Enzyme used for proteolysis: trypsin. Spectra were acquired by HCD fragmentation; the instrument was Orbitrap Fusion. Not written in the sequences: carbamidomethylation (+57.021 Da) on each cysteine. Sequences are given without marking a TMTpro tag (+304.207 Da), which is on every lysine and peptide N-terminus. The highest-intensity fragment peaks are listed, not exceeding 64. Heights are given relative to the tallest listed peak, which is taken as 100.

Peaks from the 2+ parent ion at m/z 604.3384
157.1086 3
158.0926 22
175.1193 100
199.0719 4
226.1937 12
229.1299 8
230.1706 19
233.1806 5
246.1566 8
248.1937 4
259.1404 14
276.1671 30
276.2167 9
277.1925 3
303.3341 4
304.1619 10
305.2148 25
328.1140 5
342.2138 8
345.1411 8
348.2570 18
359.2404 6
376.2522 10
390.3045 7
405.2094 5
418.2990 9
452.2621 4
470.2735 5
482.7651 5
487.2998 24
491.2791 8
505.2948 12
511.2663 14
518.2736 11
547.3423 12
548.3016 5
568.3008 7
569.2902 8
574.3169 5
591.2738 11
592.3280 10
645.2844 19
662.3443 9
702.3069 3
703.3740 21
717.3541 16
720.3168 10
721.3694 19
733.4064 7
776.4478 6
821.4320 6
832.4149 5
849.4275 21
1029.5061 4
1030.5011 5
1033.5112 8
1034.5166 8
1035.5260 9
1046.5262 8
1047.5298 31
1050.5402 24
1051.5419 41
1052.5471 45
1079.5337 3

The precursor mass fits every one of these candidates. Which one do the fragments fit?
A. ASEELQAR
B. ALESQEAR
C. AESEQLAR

C = AESEQLAR. Tally of matched b and y ions: 7 for A, 4 for B and 11 for C.

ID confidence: 90%
Peak assignments: 157.1086 (y1-H2O+), 158.0926 (y1-NH3+), 175.1193 (y1+), 229.1299 (y2-NH3+), 246.1566 (y2+), 305.2148 (tag ion), 342.2138 (y3-NH3+), 345.1411 (internal SEQ), 348.2570 (a1+), 359.2404 (y3+), 376.2522 (b1+), 470.2735 (y4-NH3+), 487.2998 (y4+), 505.2948 (b2+), 574.3169 (b3-H2O+), 592.3280 (b3+), 703.3740 (y6+), 721.3694 (b4+), 821.4320 (a5+), 832.4149 (y7+), 849.4275 (b5+)